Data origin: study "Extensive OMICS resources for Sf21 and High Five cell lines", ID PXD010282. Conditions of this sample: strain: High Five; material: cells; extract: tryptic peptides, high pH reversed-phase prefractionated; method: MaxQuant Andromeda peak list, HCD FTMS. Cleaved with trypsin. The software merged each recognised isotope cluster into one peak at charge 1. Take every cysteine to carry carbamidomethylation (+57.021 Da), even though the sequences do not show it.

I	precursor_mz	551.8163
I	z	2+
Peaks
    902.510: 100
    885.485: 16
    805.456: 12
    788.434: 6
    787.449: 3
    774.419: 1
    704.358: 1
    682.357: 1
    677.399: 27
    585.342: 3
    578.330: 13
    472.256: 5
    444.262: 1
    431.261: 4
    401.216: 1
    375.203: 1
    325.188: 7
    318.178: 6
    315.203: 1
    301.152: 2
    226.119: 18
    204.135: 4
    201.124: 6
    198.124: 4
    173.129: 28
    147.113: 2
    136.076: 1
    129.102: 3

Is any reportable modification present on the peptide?
No, nothing to report.

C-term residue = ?
Lysine, written K.

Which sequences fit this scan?
TVPQVFINGK (very strong)

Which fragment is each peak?
902.51 = y8, 173.13 = a2, 677.40 = y6, 226.12 = int PQ, 885.49 = y8-NH3, 578.33 = y5, 805.46 = y7, 325.19 = int VPQ, 201.12 = b2, 788.43 = y7-NH3, 318.18 = y3, 472.26 = int PQVF, 431.26 = y4, 198.12 = int PQ-CO, 204.14 = y2, 585.34 = int PQVFI, 129.10 = y1-H2O, 147.11 = y1, 301.15 = y3-NH3, 375.20 = int QVF

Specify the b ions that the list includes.
b2.

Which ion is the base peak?
The ion at m/z 902.510 is y8, corresponding to the last 8 residues (PQVFINGK), charge 1+.

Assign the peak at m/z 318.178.
m/z 318.178: y3, the last 3 residues (NGK), charge 1+.